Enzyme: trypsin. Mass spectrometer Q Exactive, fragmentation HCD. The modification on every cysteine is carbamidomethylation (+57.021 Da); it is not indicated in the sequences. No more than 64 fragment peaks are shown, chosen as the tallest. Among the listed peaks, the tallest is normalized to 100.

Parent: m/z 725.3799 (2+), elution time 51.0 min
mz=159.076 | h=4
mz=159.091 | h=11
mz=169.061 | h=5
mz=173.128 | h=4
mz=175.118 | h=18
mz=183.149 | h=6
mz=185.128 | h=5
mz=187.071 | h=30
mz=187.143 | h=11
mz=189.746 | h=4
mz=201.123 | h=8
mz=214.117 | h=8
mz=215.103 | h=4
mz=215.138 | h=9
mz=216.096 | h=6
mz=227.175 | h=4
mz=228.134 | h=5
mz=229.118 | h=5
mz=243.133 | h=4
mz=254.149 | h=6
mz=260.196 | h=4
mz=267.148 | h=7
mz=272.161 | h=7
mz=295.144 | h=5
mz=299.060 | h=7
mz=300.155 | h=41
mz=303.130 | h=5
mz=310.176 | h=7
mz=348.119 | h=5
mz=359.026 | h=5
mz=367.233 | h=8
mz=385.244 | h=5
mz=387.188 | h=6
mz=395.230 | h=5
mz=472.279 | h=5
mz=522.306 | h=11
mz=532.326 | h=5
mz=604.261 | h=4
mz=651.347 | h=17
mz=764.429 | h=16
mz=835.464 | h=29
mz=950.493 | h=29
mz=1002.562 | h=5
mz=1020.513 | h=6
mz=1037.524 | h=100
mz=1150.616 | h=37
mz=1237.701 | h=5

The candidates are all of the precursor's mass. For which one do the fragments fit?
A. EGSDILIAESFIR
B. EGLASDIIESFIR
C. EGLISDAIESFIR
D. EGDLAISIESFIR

Answer: C
b and y ion matches: 5 for A, 7 for B, 10 for C and 5 for D.

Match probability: 0.99
Peak assignments:
159.076  a2
169.061  b2-H2O
173.128  internal-IS-CO
175.118  y1
185.128  internal-AI
187.071  b2
201.123  internal-IS
215.138  internal-IE-CO
227.175  internal-LI
243.133  internal-IE
272.161  a3
300.155  b3
387.188  internal-ISDA
395.230  b4-H2O
522.306  y4
651.347  y5
764.429  y6
835.464  y7
950.493  y8
1037.524  y9
1150.616  y10